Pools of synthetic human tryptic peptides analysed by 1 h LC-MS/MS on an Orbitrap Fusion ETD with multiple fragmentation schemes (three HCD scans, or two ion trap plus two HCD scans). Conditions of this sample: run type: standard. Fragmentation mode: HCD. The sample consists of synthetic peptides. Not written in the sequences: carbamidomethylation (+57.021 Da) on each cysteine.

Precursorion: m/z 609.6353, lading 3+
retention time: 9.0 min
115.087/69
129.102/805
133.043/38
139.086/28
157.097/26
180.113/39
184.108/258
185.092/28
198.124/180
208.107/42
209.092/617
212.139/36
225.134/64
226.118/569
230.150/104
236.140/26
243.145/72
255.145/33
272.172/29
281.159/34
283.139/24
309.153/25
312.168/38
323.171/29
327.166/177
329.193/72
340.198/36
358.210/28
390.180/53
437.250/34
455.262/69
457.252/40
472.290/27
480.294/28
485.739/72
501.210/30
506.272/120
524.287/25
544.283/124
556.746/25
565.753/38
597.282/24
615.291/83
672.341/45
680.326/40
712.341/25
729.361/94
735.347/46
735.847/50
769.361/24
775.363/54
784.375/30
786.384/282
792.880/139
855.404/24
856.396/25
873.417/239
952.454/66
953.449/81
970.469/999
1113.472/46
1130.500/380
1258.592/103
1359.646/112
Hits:
1. NKPQTKCPSGGQSQGPR 95%
PTMs: only the fixed ones
Monoisotopic mass: 1825.8853 Da
Matched intensity: 66%
Bond coverage: 14 of 16
Residues the ladder does not order: N1-K2, P16-R17
Fragment matches: y10 (970.469); b2-NH3 (226.118); y11 (1130.500); y8 (786.384); y9 (873.417); internal PQT (327.166); y15++ (792.880); y5 (544.283); y13 (1359.646); internal TK (230.150); y12 (1258.592); y7 (729.361); internal PQTKC (615.291); y10-NH3 (953.449); b2 (243.145); y10++ (485.739); y3 (329.193); internal KPQT (455.262); y10-H2O (952.454); b2-H2O (225.134); internal TKC (390.180); y14-NH3++ (735.847); y14-H2O++ (735.347); y11-NH3 (1113.472); y6 (672.341); y4 (457.252); y13++ (680.326); y11++ (565.753); imm. C(cam) (133.043); y3-NH3 (312.168); internal TK-H2O (212.139); b3 (340.198); y2-NH3 (255.145); y2 (272.172); b3-NH3 (323.171); internal PS (185.092); internal QTK (358.210); internal PS-CO (157.097); y9-NH3 (856.396); y11-H2O++ (556.746); y7-NH3 (712.341); internal PQT-H2O (309.153); y9-H2O (855.404); y8-NH3 (769.361); internal QGP (283.139)